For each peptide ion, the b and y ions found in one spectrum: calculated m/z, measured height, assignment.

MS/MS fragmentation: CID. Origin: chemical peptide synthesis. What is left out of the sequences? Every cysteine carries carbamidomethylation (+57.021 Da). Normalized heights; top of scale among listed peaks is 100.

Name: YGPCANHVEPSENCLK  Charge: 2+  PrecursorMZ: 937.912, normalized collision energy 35
[318.145, 0.32] "b3"
[420.228, 4.28] "y3"
[450.195, 0.65] "b8^2+"
[478.175, 1.62] "b4"
[514.716, 0.07] "b9^2+"
[534.270, 10.64] "y4"
[538.258, 0.28] "y9^2+"
[549.213, 2.65] "b5"
[563.243, 0.55] "b10^2+"
[606.759, 0.61] "b11^2+"
[606.788, 0.61] "y10^2+"
[663.255, 6.87] "b6"
[663.313, 6.87] "y5"
[663.809, 6.87] "y11^2+"
[671.280, 0.91] "b12^2+"
[699.328, 2.15] "y12^2+"
[728.302, 2.20] "b13^2+"
[750.345, 4.51] "y6"
[779.343, 1.31] "y13^2+"
[800.314, 18.44] "b7"
[808.317, 13.70] "b14^2+"
[827.869, 37.94] "y14^2+"
[847.398, 100.00] "y7"
[856.380, 11.91] "y15^2+"
[864.859, 10.57] "b15^2+"
[899.383, 44.51] "b8"
[976.440, 37.45] "y8"
[1028.425, 76.37] "b9"
[1075.509, 29.93] "y9"
[1125.478, 2.03] "b10"
[1212.510, 27.17] "b11"
[1212.568, 27.17] "y10"
[1326.611, 17.98] "y11"
[1341.553, 13.67] "b12"
[1397.648, 6.98] "y12"
[1455.596, 4.80] "b13"
[1557.678, 1.78] "y13"
[1615.626, 3.72] "b14"
[1654.731, 0.23] "y14"
[1711.753, 0.74] "y15"
[1728.710, 3.00] "b15"

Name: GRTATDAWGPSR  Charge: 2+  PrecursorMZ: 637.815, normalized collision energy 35
[214.130, 2.22] "b2"
[262.151, 0.22] "y2"
[301.648, 0.19] "b6^2+"
[315.178, 1.14] "b3"
[337.167, 0.42] "b7^2+"
[337.174, 0.42] "y6^2+"
[359.204, 2.61] "y3"
[386.215, 0.43] "b4"
[394.688, 0.10] "y7^2+"
[416.225, 9.05] "y4"
[458.717, 0.50] "b9^2+"
[487.262, 3.00] "b5"
[507.244, 1.42] "b10^2+"
[531.254, 1.85] "y10^2+"
[550.760, 0.87] "b11^2+"
[602.289, 96.14] "b6"
[602.305, 96.14] "y5"
[609.305, 1.86] "y11^2+"
[673.326, 100.00] "b7"
[673.342, 100.00] "y6"
[788.369, 5.62] "y7"
[859.406, 10.69] "b8"
[889.416, 4.94] "y8"
[916.427, 8.94] "b9"
[960.453, 7.07] "y9"
[1013.480, 0.67] "b10"
[1061.501, 10.60] "y10"
[1100.512, 4.64] "b11"

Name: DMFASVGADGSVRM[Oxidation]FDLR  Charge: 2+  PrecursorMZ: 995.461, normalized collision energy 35
[288.203, 66.21] "y2"
[394.143, 3.56] "b3"
[403.230, 1.08] "y3"
[465.180, 5.32] "b4"
[548.782, 29.57] "y9^2+"
[550.298, 5.18] "y4"
[552.212, 3.78] "b5"
[606.296, 1.80] "y10^2+"
[641.814, 2.26] "y11^2+"
[647.298, 1.53] "b13^2+"
[651.281, 8.05] "b6"
[670.325, 2.22] "y12^2+"
[697.334, 3.99] "y5"
[708.302, 2.39] "b7"
[719.859, 1.78] "y13^2+"
[763.375, 4.94] "y14^2+"
[779.339, 8.89] "b8"
[794.350, 0.98] "b15^2+"
[798.894, 1.66] "y15^2+"
[851.864, 2.82] "b16^2+"
[853.435, 1.66] "y6"
[872.428, 3.83] "y16^2+"
[894.366, 12.92] "b9"
[908.406, 3.49] "b17^2+"
[951.388, 6.37] "b10"
[952.503, 6.93] "y7"
[1038.420, 0.66] "b11"
[1096.557, 78.76] "y9"
[1282.621, 1.02] "y11"
[1293.589, 7.95] "b13"
[1339.642, 0.40] "y12"
[1438.711, 0.52] "y13"
[1440.625, 1.19] "b14"
[1525.743, 2.27] "y14"
[1587.693, 7.29] "b15"
[1702.720, 100.00] "b16"
[1815.804, 2.78] "b17"